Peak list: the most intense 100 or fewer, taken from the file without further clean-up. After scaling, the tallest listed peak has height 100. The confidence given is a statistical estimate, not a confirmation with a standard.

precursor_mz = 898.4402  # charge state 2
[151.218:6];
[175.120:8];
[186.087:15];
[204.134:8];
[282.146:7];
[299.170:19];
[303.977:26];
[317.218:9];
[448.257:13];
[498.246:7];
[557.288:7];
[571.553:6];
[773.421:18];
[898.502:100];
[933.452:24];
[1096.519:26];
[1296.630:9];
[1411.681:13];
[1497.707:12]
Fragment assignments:
186.087  b2
204.134  y2
282.146  b3-NH3
299.170  b3
317.218  y3
448.257  y4
773.421  y7
933.452  y8
1096.519  y9
1296.630  y11
1497.707  y13
Proposed sequence: NALSNSLYC(+57.02)PDIMLGK
ID confidence: confident, 99%
Elemental formula: C77H126N20O25S2 | Monoisotopic mass: 1794.8644 Da | Precursor mass error: +0.8 ppm | Intensity explained: 48% | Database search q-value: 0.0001 | Protein match: Ubiquinol-cytochrome c reductase core protein 2a (uqcrc2a, F1QJE0) | Residues: 191-206

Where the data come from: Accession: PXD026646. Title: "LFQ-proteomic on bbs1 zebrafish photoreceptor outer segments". Species: Danio rerio. Outer segments isolated from dissected retinae, sucrose gradient enrichment, iST kit digestion (trypsin), iRT spike-in; nanoLC C18 (M-Class) on Q Exactive HF-X, DDA top20 HCD, label-free quantification. Sample details: material: photoreceptor outer segments (retina); genotype: bbs1 knockout; time: adult, 5 months; extract: sucrose gradient enriched outer segments. Proteolysis: trypsin. The fragments were produced by HCD.